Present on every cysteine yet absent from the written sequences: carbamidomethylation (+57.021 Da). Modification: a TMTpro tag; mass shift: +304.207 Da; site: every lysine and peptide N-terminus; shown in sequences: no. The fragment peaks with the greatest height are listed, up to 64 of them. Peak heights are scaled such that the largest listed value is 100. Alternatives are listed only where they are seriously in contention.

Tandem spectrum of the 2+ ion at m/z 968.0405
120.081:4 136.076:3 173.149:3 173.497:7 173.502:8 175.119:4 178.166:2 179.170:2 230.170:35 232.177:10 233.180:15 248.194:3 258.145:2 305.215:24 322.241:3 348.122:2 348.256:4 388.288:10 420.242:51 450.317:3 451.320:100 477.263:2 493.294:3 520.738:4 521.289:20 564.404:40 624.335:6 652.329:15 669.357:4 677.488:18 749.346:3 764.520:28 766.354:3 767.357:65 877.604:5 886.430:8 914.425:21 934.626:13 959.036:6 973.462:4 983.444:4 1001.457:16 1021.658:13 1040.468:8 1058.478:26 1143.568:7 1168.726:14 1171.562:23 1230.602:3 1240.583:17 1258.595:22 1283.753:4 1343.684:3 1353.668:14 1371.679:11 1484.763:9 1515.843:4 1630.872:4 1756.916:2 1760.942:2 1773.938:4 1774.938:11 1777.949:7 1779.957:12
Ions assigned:
- 451.320: y1
- 564.404: y2
- 677.488: y3
- 764.520: y4
- 877.604: y5
- 934.626: y6
- 1021.658: y7
- 1168.726: y8
- 1283.753: y9
- 1515.843: y11
- 420.242: b1
- 521.289: b2
- 652.329: b3
- 767.357: b4
- 914.425: b5
- 1001.457: b6
- 1058.478: b7
- 1171.562: b8
- 1258.595: b9
- 1371.679: b10
- 1484.763: b11
- 749.346: b4-H2O
- 983.444: b6-H2O
- 1040.468: b7-H2O
- 1240.583: b9-H2O
- 1353.668: b10-H2O
- 493.294: a2
- 624.335: a3
- 886.430: a5
- 973.462: a6
- 1143.568: a8
- 1230.602: a9
- 1343.684: a10
- 959.036: parent-H2O++
- 258.145: int. SGL
- 348.122: int. TMD
- 120.081: immonium F
- 305.215: intact tag
Best hit: DTMDFSGLSLIK
Confidence: 99%
Molecular formula: C74[13C]14H145N15[15N]4O26S
Bonds covered: 11 of 11
Taxon: Rattus norvegicus
Order taken from the database: none

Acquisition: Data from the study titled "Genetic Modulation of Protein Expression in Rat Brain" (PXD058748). The biological source of the sample is Rattus norvegicus. Sample conditions: material: whole brain. Enzymatic digestion was performed using trypsin. Recorded with HCD fragmentation (instrument: Orbitrap Fusion).